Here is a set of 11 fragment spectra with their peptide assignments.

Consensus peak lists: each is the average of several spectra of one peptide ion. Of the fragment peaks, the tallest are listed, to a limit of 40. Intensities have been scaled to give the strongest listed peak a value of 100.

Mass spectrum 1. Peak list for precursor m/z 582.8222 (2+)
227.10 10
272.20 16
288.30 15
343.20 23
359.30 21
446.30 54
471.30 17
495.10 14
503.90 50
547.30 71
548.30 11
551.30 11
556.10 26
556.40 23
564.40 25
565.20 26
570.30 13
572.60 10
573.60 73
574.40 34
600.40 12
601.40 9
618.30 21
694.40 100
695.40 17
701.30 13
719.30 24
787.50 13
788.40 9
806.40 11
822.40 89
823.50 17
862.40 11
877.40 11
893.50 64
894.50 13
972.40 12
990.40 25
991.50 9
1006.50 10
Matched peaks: 272.20 b3; 288.30 y2; 343.20 b4; 359.30 y3; 446.30 y4; 471.30 b5; 503.90 y9++; 547.30 y5; 548.30 y5 iso1; 573.60 precursor-H2O++; 600.40 b6-H2O; 618.30 b6; 694.40 y6; 695.40 y6 iso1; 701.30 b7-H2O; 719.30 b7; 806.40 b8; 822.40 y7; 823.50 y7 iso1; 877.40 b9; 893.50 y8; 894.50 y8 iso1; 990.40 b10; 991.50 b10 iso1; 1006.50 y9
Match: SALAQFTSALR
Confidence: very strong
Theoretical neutral mass: 1163.6299 Da

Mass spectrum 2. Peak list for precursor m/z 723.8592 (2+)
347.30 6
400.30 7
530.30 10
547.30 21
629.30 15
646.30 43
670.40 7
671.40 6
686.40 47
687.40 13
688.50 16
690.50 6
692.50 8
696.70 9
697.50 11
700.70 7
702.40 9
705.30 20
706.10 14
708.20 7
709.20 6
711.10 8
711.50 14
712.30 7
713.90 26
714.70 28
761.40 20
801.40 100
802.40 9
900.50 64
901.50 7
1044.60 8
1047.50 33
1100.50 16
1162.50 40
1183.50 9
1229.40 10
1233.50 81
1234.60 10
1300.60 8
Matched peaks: 347.30 y3; 400.30 b4; 530.30 b5-NH3; 547.30 b5; 629.30 b6-NH3; 646.30 b6; 686.40 y6; 687.40 y6 iso1; 714.70 precursor-H2O++; 761.40 b7; 801.40 y7; 802.40 y7 iso1; 900.50 y8; 901.50 y8 iso1; 1047.50 y9; 1100.50 b10; 1162.50 y10; 1233.50 y11; 1234.60 y11 iso1; 1300.60 b12
Match: NVADFVDPEIEAK
Confidence: very strong
Theoretical neutral mass: 1445.7038 Da

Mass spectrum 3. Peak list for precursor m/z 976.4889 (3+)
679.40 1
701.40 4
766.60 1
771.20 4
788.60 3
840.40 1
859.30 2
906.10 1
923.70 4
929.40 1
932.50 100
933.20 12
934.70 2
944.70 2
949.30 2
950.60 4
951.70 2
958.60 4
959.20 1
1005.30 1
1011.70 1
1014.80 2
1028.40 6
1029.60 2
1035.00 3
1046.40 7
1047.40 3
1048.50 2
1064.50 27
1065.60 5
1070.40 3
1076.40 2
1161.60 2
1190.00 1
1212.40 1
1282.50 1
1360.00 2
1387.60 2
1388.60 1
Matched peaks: 701.40 y6; 771.20 y14++; 788.60 y7; 932.50 y17++; 958.60 y9; 1035.00 b19++; 1046.40 b10-H2O; 1047.40 b10-H2O iso1; 1064.50 b10; 1065.60 b10 iso1; 1070.40 b20++; 1161.60 b11; 1387.60 b13; 1388.60 b13 iso1
Match: LSYVSTGNEIPPEPEQEVVASPVTEQK
Confidence: strong
Theoretical neutral mass: 2926.4448 Da

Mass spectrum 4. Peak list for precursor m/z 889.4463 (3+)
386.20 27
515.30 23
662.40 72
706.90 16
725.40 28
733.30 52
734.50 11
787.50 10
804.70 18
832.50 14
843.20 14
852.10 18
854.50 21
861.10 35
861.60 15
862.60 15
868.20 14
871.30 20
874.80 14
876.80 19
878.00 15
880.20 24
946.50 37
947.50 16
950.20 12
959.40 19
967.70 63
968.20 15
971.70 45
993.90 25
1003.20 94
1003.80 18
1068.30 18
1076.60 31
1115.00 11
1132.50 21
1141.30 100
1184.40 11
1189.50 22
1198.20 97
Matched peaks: 386.20 y3; 515.30 y4; 662.40 y5; 725.40 b6; 733.30 y6; 804.70 b14++; 832.50 y7; 852.10 b15-H2O++ or y22+++; 861.10 b15++; 946.50 y8; 947.50 y8 iso1; 967.70 b17++; 971.70 y17++; 1003.20 b18++; 1076.60 b19++; 1141.30 b20++; 1198.20 b21++
Match: LM(ox)HDIVPNNESIDLINVAFENPR
Confidence: strong
Theoretical neutral mass: 2665.3170 Da

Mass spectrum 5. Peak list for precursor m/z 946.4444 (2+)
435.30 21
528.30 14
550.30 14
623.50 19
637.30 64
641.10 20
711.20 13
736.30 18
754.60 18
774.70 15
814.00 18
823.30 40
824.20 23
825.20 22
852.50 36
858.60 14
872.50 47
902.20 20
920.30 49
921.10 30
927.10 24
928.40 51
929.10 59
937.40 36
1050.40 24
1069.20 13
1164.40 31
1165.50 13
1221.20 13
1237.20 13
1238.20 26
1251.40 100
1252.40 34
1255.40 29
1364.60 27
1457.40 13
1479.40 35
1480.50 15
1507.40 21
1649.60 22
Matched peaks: 435.30 y3; 528.30 b5; 550.30 y4; 637.30 y5; 641.10 b6; 711.20 b7-NH3; 736.30 y6; 823.30 y7; 920.30 y8-NH3; 1050.40 y9; 1069.20 b10; 1164.40 y10; 1165.50 y10 iso1; 1251.40 y11; 1252.40 y11 iso1; 1255.40 b12; 1364.60 y12; 1457.40 b14; 1479.40 y13; 1480.50 y13 iso1; 1649.60 y15
Match: NQGLDISNINSVSDMER
Confidence: very strong
Theoretical neutral mass: 1890.8742 Da

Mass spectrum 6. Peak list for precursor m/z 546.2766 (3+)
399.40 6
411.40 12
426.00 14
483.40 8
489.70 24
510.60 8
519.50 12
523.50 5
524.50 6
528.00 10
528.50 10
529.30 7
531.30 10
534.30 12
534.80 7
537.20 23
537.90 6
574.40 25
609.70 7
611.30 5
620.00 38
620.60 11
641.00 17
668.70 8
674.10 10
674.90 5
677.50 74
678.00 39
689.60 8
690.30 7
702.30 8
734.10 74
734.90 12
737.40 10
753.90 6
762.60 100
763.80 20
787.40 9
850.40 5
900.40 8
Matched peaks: 399.40 b4; 411.40 y3; 426.00 y6++; 483.40 y7++; 489.70 y11+++; 523.50 b9-H2O++; 574.40 y4; 620.00 y9++; 677.50 y10++; 734.10 y11++; 737.40 y5; 762.60 y12++; 787.40 b7; 850.40 y6; 900.40 b8
Match: LGIDC(cam)IDLYYVHR
Confidence: very strong
Theoretical neutral mass: 1635.8079 Da

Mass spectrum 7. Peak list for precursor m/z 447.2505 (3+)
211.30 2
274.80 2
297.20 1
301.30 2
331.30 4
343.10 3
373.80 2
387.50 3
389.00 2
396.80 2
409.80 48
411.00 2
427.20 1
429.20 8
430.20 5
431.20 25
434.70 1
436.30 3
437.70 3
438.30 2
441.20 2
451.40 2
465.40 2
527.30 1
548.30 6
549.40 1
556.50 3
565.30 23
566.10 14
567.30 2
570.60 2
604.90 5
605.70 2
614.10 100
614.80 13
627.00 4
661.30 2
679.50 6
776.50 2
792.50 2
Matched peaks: 211.30 b2; 396.80 y6++; 409.80 y10+++; 565.30 y9++; 614.10 y10++; 679.50 y5
Match: IPSLHILDFER
Confidence: very strong
Theoretical neutral mass: 1338.7296 Da

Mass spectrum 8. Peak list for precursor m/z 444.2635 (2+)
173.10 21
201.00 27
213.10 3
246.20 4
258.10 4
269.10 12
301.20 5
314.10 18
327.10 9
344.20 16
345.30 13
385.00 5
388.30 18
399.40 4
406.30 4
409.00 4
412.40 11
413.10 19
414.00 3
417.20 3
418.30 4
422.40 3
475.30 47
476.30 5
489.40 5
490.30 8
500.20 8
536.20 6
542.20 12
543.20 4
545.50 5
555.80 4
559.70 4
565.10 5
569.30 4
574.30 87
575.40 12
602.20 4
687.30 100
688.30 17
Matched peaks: 173.10 a2; 201.00 b2; 301.20 y3; 314.10 b3; 344.20 y7++; 388.30 y4; 413.10 b4; 414.00 b4 iso1; 475.30 y5; 476.30 y5 iso1; 500.20 b5; 569.30 b6-H2O; 574.30 y6; 575.40 y6 iso1; 687.30 y7; 688.30 y7 iso1
Match: SLIVSSPGK
Confidence: very strong
Theoretical neutral mass: 886.5124 Da

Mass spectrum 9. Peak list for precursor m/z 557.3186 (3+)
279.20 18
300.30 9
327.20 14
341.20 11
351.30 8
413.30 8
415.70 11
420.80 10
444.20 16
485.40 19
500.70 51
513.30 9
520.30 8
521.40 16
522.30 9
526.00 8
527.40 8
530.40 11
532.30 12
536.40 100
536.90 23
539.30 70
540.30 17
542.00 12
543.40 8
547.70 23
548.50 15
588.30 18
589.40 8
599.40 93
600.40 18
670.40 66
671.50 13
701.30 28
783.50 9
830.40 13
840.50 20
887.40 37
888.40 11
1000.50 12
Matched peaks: 300.30 y5++; 351.30 b6++; 415.70 b7++; 420.80 y8++; 444.20 b8++; 485.40 y9++; 500.70 b9++; 527.40 b10-H2O++; 536.40 b10++; 542.00 y10++; 588.30 b5; 589.40 b5 iso1; 599.40 y5; 600.40 y5 iso1; 670.40 y6; 671.50 y6 iso1; 701.30 b6; 783.50 y7; 830.40 b7; 840.50 y8; 887.40 b8; 888.40 b8 iso1; 1000.50 b9
Match: PVDYLIEGLAPLLEK
Confidence: strong
Theoretical neutral mass: 1668.9338 Da

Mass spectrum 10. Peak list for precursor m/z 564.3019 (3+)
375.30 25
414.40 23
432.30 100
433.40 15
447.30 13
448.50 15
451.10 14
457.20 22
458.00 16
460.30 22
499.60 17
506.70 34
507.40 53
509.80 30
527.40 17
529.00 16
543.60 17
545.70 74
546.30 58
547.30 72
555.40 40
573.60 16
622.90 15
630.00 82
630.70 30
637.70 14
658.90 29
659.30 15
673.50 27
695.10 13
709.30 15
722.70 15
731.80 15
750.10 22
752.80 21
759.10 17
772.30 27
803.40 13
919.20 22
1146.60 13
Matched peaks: 375.30 y3; 432.30 y4; 433.40 y4 iso1; 457.20 b4; 460.30 y8++ or b8++; 509.80 b9++; 527.40 y5-H2O; 630.00 b11++; 658.90 b12++; 673.50 y6; 709.30 b13++; 731.80 y13++; 750.10 b14-H2O++; 759.10 b14++; 772.30 b7 or y7; 1146.60 b10
Match: NNDLPAFFVQLGTVR
Confidence: very strong
Theoretical neutral mass: 1689.8839 Da

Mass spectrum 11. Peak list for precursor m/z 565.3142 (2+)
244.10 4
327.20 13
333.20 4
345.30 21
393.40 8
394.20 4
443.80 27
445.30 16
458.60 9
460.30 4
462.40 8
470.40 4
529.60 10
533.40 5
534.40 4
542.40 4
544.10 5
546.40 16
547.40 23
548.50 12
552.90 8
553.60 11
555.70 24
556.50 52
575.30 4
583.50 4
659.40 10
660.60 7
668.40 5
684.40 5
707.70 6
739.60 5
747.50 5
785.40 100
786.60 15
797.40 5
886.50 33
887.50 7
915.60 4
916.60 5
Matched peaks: 244.10 b3; 327.20 b4-H2O; 333.20 y3; 345.30 b4; 393.40 y7++; 443.80 y8++; 445.30 y4-NH3; 462.40 y4; 556.50 precursor-H2O++; 575.30 y5; 668.40 b7; 785.40 y7; 786.60 y7 iso1; 797.40 b8; 886.50 y8; 887.50 y8 iso1
Match: SGVTPLLESAR
Confidence: very strong
Theoretical neutral mass: 1128.6139 Da

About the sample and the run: Source organism: Schizosaccharomyces pombe. Fragmentation method: CID. Low-resolution MS/MS; allow 0.5 m/z on fragment masses.